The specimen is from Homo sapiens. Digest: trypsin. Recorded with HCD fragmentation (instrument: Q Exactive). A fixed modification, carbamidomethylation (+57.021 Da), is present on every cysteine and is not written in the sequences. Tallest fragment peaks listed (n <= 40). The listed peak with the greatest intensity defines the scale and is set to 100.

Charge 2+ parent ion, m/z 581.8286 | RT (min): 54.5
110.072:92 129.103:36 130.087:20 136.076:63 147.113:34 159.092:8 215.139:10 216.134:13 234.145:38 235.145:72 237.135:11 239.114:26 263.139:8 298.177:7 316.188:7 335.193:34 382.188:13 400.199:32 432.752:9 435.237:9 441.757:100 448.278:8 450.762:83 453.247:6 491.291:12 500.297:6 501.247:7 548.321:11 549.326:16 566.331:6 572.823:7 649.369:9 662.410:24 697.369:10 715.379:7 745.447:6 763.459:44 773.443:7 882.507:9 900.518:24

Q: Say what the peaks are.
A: 147.113 y1, 234.145 y2, 335.193 y3, 448.278 y4, 549.326 y5, 662.410 y6, 763.459 y7, 900.518 y8, 450.762 y8^2+, 500.297 y9^2+, 263.139 b2, 400.199 b3, 501.247 b4, 715.379 b6, 129.103 y1-H2O, 130.087 y1-NH3, 216.134 y2-H2O, 745.447 y7-H2O, 882.507 y8-H2O, 441.757 y8-H2O^2+, 491.291 y9-H2O^2+, 382.188 b3-H2O, 697.369 b6-H2O, 235.145 a2, 572.823 precursor-H2O^2+, 215.139 TL internal, 237.135 VH internal, 239.114 HT internal, 298.177 TLT-H2O internal, 316.188 TLT internal, 453.247 HTLT internal, 110.072 imm(H), 136.076 imm(Y)

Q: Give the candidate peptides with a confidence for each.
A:
  YVHTLTITSK - 0.99

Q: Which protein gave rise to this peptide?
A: GPI-anchor transamidase component PIGT (PIGT, Q969N2), residues 396 to 405.

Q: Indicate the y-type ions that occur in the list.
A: y1, y2, y3, y4, y5, y6, y7, y8 and y9.

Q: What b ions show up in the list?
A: b2, b3, b4 and b6.